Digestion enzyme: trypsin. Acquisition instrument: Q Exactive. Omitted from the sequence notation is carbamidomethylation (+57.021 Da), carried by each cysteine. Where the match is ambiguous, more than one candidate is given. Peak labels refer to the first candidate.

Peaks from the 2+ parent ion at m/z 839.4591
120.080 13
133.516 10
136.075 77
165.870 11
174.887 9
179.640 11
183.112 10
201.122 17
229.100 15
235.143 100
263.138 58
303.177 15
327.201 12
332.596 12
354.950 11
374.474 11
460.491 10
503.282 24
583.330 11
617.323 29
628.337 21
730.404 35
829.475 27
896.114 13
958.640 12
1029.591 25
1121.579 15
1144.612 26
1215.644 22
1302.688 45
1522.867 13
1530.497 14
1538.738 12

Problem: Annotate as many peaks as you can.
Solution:
y4 503.282
y5 +N 617.323
y6 +L 730.404
y7 +V 829.475
y9 +SL 1029.591
y10 +D 1144.612
y11 +A 1215.644
y12 +S 1302.688
b2 +VY 263.138
a2 235.143
int LS-18 183.112
int LS 201.122
int VLN 327.201
imm. Y 136.075

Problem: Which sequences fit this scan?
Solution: VYLSADSLVLNLQDK, very strong, 99%

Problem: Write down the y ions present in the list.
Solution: y4, y5, y6, y7, y9, y10, y11 and y12.

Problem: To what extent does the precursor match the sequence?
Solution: The calculated m/z is 839.4565, so the error is +3.1 ppm.